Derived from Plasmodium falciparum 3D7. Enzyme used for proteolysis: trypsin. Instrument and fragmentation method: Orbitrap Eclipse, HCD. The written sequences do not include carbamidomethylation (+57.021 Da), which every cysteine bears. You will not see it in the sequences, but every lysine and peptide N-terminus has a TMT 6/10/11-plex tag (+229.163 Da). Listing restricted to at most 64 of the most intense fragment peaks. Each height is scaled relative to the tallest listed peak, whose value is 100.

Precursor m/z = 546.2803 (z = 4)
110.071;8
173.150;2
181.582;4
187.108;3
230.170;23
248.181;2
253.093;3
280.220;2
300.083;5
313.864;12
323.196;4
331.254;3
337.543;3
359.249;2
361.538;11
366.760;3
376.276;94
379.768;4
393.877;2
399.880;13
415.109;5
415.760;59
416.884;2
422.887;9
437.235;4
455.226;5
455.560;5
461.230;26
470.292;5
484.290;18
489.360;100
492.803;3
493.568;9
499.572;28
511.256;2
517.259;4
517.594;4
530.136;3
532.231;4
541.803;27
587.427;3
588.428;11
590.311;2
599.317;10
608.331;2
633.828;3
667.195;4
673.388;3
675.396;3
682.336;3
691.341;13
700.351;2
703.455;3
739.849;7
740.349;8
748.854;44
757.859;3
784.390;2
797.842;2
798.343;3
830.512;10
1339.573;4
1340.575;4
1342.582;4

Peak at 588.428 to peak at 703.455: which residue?
The difference is 115.027, which corresponds to aspartate (D), residue mass 115.027.

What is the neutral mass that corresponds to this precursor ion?
Take the m/z, subtract 1.00728, multiply what remains by 4, and you get 2181.092 Da.

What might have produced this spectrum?
1. KQDHDDS(+79.97)DDVLK - secure, 99%

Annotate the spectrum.
376.276: y1
489.360: y2
588.428: y3
703.455: y4
798.343: y11²⁺
587.427: b1
830.512: b3
415.760: b3²⁺
484.290: b4²⁺
323.196: b4³⁺
541.803: b5²⁺
361.538: b5³⁺
599.317: b6²⁺
399.880: b6³⁺
797.842: b9²⁺
532.231: b9³⁺
359.249: y1-NH3
590.311: b6-H2O²⁺
633.828: b7-H3PO4²⁺
691.341: b8-H3PO4²⁺
748.854: b9-H3PO4²⁺
253.093: internal-DH
110.071: imm. H
230.170: intact tag

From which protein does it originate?
Pre-mRNA-processing ATP-dependent RNA helicase PRP5, putative (PF3D7_0508700, Q8I416), residues 30 to 41.

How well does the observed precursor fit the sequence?
With a calculated m/z of 546.2804, the error comes to -0.1 ppm.

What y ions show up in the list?
y1, y2, y3, y4 and y11.